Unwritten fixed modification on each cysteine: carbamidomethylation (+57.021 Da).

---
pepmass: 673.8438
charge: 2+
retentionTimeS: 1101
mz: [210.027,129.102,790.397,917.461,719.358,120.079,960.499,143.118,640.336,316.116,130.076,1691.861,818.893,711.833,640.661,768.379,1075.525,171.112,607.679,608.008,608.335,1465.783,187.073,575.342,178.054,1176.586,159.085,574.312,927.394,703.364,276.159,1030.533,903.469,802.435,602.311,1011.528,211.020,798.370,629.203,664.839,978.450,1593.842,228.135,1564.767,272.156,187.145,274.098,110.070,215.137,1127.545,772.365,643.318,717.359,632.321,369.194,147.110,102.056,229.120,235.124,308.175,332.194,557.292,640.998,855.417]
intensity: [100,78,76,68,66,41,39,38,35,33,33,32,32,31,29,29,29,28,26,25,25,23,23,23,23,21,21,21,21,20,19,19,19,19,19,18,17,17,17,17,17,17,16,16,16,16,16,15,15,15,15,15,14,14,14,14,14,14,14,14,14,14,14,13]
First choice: GLTDGLASDQIEK (prob. 0.99)
Mods: none | Chemical formula: C56H95N15O23 | Error: +0.4 ppm | Explained intensity: 31% | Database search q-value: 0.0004 | Precursor neutral mass: 1345.673 Da | Order taken from the database: G1-L2, D9-I11
Fragment annotation: 129.102 (y1-H2O); 790.397 (y7); 719.358 (y6); 960.499 (y9); 143.118 (a2); 1075.525 (y10); 171.112 (b2); 1176.586 (y11); 276.159 (y2); 903.469 (y8); 664.839 (parent-H2O^2+); 272.156 (b3); 632.321 (y5); 147.110 (y1); 102.056 (E immonium); 557.292 (b6)

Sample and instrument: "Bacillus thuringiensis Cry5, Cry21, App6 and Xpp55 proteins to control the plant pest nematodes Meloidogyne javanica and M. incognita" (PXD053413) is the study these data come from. In terms of species, the sample is from Bacillus thuringiensis. Protease: trypsin. Run on TripleTOF 6600.